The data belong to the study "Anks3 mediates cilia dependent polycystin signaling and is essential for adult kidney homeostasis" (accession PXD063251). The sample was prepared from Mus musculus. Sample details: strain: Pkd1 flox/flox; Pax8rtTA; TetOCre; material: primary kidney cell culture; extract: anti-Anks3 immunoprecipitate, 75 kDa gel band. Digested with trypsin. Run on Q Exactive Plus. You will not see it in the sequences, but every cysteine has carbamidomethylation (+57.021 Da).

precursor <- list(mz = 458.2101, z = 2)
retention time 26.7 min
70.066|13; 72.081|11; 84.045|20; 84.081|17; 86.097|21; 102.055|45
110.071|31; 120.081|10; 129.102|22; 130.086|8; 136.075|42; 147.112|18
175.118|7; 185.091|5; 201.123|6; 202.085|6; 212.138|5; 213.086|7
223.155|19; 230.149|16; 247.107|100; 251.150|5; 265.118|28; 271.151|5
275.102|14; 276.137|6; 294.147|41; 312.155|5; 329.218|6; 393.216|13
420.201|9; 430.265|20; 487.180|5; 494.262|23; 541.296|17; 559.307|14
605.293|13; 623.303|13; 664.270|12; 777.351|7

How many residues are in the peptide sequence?
Residue count: 7.

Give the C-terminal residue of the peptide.
Lysine [K].

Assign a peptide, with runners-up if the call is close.
EYETVM[Oxidation]K 0.99

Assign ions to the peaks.
  147.112 y1+
  294.147 y2+
  393.216 y3+
  494.262 y4+
  623.303 y5+
  312.155 y5++
  129.102 y1-H2O+
  130.086 y1-NH3+
  230.149 y2-CH4SO+
  276.137 y2-H2O+
  329.218 y3-CH4SO+
  430.265 y4-CH4SO+
  559.307 y5-CH4SO+
  605.293 y5-H2O+
  275.102 b2-H2O+
  102.055 a1+
  265.118 a2+
  201.123 internal TV
  72.081 imm(V)
  84.045 imm(E-H2O)
  84.081 imm(K-NH3)
  136.075 imm(Y)

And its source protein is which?
Cleavage stimulation factor subunit 3 (Cstf3, Q99LI7), residues 222 to 228.